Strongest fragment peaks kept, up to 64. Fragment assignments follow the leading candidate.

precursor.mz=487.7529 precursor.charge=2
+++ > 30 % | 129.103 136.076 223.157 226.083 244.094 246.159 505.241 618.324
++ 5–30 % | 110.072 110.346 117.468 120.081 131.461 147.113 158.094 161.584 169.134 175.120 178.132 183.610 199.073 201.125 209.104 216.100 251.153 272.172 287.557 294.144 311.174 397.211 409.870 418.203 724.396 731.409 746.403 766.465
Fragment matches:
y1 175.120
y2 246.159
y4 418.203
y5 505.241
y6 618.324
y7 731.409
b2 244.094
y1-NH3 158.094
b2-H2O 226.083
a2 216.100
int. IS 201.125
Top candidate: ENIISGN(deam)AR
Confidence: 99%
Not ruled out: none in contention
Mods: deamidation on N7; Molecular formula: C39H67N13O16; Precursor error: +8.6 ppm; Intensity explained: 50%; Backbone bonds with an ion: 6 of 8; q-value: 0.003; Measured neutral mass: 973.491 Da; Stretches of unproven order: E1-N2, G6-N7

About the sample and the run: The digestion used trypsin. The fragmentation method was HCD, and the measurements were made on Orbitrap Fusion Lumos.